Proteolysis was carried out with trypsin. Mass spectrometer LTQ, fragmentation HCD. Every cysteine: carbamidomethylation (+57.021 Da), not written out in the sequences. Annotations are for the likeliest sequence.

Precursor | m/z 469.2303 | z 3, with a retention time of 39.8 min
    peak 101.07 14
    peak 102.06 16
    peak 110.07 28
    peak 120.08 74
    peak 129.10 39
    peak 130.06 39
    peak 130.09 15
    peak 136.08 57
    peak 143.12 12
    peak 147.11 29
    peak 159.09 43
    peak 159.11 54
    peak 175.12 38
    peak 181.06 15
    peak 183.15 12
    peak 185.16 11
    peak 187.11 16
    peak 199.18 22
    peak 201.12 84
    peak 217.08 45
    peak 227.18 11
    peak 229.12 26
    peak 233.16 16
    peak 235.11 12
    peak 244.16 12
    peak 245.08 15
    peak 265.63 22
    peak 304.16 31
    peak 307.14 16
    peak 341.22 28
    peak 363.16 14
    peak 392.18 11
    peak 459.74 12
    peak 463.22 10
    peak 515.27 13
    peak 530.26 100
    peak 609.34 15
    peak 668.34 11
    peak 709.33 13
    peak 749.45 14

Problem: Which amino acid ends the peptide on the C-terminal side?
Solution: It is arginine (R).

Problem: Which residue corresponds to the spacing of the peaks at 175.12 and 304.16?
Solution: The observed gap, 129.04, agrees with the residue mass of glutamate (E), 129.04.

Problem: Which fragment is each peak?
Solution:
y1 175.12
y2 304.16
y4 530.26
y4²⁺ 265.63
b2 229.12
b3 392.18
b4 463.22
a2 201.12
int(YAQ) 363.16
immonium Q 101.07
immonium E 102.06
immonium Y 136.08
immonium W 159.09

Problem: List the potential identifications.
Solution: DIYAQWVPEER (very high, 99%)